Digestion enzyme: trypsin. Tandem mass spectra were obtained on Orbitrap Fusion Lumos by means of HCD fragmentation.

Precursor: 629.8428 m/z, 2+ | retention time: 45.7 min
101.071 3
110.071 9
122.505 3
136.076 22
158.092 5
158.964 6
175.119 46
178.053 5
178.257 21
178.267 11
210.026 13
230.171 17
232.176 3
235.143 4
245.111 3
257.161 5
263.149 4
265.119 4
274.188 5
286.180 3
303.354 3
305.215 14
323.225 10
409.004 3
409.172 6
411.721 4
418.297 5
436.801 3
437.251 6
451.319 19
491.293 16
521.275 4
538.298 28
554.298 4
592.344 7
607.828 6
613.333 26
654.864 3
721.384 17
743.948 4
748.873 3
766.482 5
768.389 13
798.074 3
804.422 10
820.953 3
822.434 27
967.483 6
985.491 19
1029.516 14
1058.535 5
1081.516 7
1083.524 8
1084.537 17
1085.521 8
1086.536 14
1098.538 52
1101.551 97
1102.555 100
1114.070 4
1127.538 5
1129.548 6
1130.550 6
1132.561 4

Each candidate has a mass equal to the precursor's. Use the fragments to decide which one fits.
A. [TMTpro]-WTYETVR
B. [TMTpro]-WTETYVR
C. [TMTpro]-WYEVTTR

Select B ([TMTpro]-WTETYVR).

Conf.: 99%
Assignments: y1 at 175.119 | y2 at 274.188 | y3 at 437.251 | y4 at 538.298 | y6 at 768.389 | b1 at 491.293 | b2 at 592.344 | b3 at 721.384 | b4 at 822.434 | b5 at 985.491 | y1-17 at 158.092 | y2-17 at 257.161 | y4-17 at 521.275 | b4-18 at 804.422 | b5-18 at 967.483 | imm Y at 136.076 | cleaved tag at 305.215